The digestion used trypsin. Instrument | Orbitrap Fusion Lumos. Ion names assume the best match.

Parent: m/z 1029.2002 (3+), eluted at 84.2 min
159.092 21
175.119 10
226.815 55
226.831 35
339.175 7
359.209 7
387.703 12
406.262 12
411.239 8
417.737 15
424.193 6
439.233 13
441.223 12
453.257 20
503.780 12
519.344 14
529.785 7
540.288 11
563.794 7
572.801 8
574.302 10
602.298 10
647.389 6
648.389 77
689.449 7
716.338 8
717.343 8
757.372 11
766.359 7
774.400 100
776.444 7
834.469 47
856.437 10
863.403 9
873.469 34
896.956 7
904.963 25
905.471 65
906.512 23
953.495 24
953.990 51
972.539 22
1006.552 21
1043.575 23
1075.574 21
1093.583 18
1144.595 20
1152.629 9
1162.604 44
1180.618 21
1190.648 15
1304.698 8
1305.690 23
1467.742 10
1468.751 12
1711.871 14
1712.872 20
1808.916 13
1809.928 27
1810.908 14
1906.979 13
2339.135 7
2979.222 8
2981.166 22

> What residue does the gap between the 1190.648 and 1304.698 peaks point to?
gap=114.050; residue=asparagine (N); residue mass=114.043

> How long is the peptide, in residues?
Residue count: 24.

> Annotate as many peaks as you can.
y6 774.400; b3 648.389; y16²⁺+i 953.990; b4 834.469; b8-H2O 1162.604; y7 873.469; y15+i 1809.928; y15²⁺ 904.963; y16²⁺ 953.495; y9 1043.575; y8 972.539; b8 1180.618; imm. W 159.092; b6 1006.552; b7-H2O 1075.574; y14+i 1712.872; b7 1093.583; y10 1190.648; y14 1711.871; b2 519.344; y15 1808.916; internal-PPPF 439.233; y3 441.223; y6²⁺ 387.703; y12+i 1468.751; b1 406.262; y6-NH3 757.372; y4 540.288; y12 1467.742; internal-PPPFY 602.298; y14²⁺ 856.437; y1 175.119; a8 1152.629; internal-PPPFYN 716.338; y11 1304.698; y5²⁺ 339.175; internal-PPFYNF 766.359; y3-NH3 424.193

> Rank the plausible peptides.
1. [TMTpro]-TLEWATSSPPPFYNFAVVPHVHER	0.99